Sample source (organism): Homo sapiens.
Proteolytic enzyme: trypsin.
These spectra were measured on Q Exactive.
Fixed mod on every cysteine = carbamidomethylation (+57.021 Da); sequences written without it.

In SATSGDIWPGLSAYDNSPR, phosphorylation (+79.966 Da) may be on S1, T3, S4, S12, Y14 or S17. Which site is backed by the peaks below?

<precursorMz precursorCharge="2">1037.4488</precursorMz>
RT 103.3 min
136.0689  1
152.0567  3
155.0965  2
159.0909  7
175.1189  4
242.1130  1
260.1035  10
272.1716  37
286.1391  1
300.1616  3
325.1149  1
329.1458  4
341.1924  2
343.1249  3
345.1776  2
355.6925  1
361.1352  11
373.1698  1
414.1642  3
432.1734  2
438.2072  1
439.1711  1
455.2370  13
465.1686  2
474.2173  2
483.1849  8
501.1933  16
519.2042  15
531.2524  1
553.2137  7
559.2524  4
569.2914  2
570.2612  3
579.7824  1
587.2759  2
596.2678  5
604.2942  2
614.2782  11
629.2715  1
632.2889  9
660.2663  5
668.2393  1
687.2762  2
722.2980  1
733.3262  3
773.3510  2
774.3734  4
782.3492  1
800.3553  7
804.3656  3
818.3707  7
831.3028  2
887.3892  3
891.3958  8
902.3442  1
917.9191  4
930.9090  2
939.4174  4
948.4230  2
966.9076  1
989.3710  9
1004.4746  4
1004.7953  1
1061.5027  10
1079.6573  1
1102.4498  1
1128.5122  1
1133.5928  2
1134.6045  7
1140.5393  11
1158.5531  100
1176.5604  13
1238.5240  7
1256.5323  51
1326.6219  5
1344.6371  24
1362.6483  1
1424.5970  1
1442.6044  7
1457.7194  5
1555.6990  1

The modified residue is S17: SATSGDIWPGLSAYDNS[Phospho]PR. The signal assigned to y3 at 439.1711, y4 at 553.2137 and y5 at 668.2393 is compatible with S17 and not with Y14. S17, not S12, is consistent with y4 at 553.2137, y6 at 831.3028 and y7 at 902.3442. It is S17, and not S4, that fits b6 at 519.2042, y8 at 989.3710 and y11 at 1256.5323.

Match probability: 0.99
Explained peaks: 159.0909 = imm(W); 175.1189 = y1; 242.1130 = b3-H2O; 272.1716 = y2; 286.1391 = GDI internal; 329.1458 = b4-H2O; 341.1924 = y3-H3PO4; 361.1352 = TSGD internal; 373.1698 = SGDI internal; 439.1711 = y3; 455.2370 = y4-H3PO4; 501.1933 = b6-H2O; 519.2042 = b6; 531.2524 = y10-H3PO4++; 553.2137 = y4; 570.2612 = y5-H3PO4; 579.7824 = y11-H3PO4++; 604.2942 = a7; 614.2782 = b7-H2O; 632.2889 = b7; 668.2393 = y5; 733.3262 = y6-H3PO4; 800.3553 = b8-H2O; 804.3656 = y7-H3PO4; 818.3707 = b8; 831.3028 = y6; 891.3958 = y8-H3PO4; 902.3442 = y7; 989.3710 = y8; 1004.4746 = y9-H3PO4; 1061.5027 = y10-H3PO4; 1102.4498 = y9; 1158.5531 = y11-H3PO4; 1238.5240 = y11-H2O; 1256.5323 = y11; 1344.6371 = y12-H3PO4; 1424.5970 = y12-H2O; 1442.6044 = y12; 1457.7194 = y13-H3PO4; 1555.6990 = y13